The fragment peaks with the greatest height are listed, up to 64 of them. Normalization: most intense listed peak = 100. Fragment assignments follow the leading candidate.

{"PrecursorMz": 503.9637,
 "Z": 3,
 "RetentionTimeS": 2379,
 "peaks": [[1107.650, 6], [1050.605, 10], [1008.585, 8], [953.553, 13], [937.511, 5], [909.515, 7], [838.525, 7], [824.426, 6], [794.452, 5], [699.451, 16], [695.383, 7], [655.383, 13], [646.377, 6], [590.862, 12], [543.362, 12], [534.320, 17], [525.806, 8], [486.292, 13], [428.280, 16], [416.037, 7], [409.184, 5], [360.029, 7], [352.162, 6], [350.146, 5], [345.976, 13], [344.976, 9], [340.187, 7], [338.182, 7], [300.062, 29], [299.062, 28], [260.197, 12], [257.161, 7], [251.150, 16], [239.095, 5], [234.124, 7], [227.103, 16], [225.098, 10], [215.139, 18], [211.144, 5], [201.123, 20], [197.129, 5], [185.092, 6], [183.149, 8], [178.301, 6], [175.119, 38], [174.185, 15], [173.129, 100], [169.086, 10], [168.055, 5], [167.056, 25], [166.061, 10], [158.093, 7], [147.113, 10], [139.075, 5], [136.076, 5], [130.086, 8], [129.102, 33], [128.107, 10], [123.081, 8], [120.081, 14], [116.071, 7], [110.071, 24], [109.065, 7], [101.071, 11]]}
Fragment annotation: y1 = 175.119, y5 = 543.362, y7 = 699.451, y8++ = 428.280, y10++ = 534.320, y11++ = 590.862, y12++ = 655.383, b2 = 201.123, y1-NH3 = 158.093, y2-NH3 = 257.161, y8-NH3 = 838.525, y9-NH3 = 953.553, y10-NH3 = 1050.605, y10-NH3++ = 525.806, y12-H2O++ = 646.377, a2 = 173.129, internal ELP = 340.187
Suggested sequence: TVELPDRGVGIVVR (prob. 99%)
Share of listed intensity explained: 39%
Cleavages seen: 7 of 13
Species: Scylla paramamosain
Observed mass: 1508.869 Da
Residues whose order the peaks leave open: T1-V2, P5-D6, G8-V9, G10-V13

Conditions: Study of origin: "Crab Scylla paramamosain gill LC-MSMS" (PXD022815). Sample organism: Scylla paramamosain. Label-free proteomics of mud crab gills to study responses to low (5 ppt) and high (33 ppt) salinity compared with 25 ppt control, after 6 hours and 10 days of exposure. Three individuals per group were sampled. The digesting enzyme was trypsin. The instrument was Orbitrap Fusion Lumos, and the fragmentation method was HCD.